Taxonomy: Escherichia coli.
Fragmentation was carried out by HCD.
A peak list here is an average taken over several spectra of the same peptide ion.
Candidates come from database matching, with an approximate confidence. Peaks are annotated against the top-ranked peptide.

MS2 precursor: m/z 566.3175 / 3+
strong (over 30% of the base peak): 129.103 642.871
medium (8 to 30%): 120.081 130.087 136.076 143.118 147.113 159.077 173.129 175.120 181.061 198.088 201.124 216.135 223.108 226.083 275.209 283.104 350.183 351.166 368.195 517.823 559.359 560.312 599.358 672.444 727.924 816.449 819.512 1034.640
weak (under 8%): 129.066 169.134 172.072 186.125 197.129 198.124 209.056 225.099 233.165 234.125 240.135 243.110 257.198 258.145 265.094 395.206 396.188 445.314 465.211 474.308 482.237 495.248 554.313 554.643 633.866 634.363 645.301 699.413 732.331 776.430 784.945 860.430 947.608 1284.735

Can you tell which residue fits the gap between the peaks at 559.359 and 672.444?
The gap comes to 113.085. The residue that fits is leucine or isoleucine (L/I), residue mass 113.084.

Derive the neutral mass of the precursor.
Using (m/z − 1.00728) × 3, the mass is 1695.931 Da.

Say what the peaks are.
120.081 [imm(F)], 129.103 [y1-H2O], 130.087 [y1-NH3], 136.076 [imm(Y)], 147.113 [y1], 172.072 [int(NG)], 173.129 [int(IS-CO)], 198.124 [int(SK-H2O)], 201.124 [int(IS)], 216.135 [int(SK)], 225.099 [b2-H2O], 226.083 [b2-NH3], 240.135 [int(GIS-H2O)], 243.110 [b2], 257.198 [y2-H2O], 258.145 [int(GIS)], 275.209 [y2], 283.104 [b3-NH3], 395.206 [b4-H2O], 396.188 [b4-NH3], 445.314 [y4], 474.308 [y8(2+)], 482.237 [b5-H2O], 517.823 [y9(2+)], 559.359 [y5], 560.312 [precursor-H2O(3+)], 599.358 [y10(2+)], 633.866 [y11-H2O(2+)], 634.363 [y11-NH3(2+)], 642.871 [y11(2+)], 645.301 [b6-H2O], 672.444 [y6], 699.413 [y12(2+)], 727.924 [y13(2+)], 732.331 [b7-H2O], 776.430 [y14-NH3(2+)], 784.945 [y14(2+)], 819.512 [y7], 860.430 [b8-H2O], 947.608 [y8], 1034.640 [y9], 1284.735 [y11]

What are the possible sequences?
QNGISYSKFINGLKK
Probability correct: 0.99
Other possibilities: none

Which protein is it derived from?
Large ribosomal subunit protein bL20 (rplT, P0A7L3), residues 71 to 85.

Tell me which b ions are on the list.
b2.

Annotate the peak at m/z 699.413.
Peak m/z 699.413 -> y12(2+): the last 12 residues (ISYSKFINGLKK), charge 2+.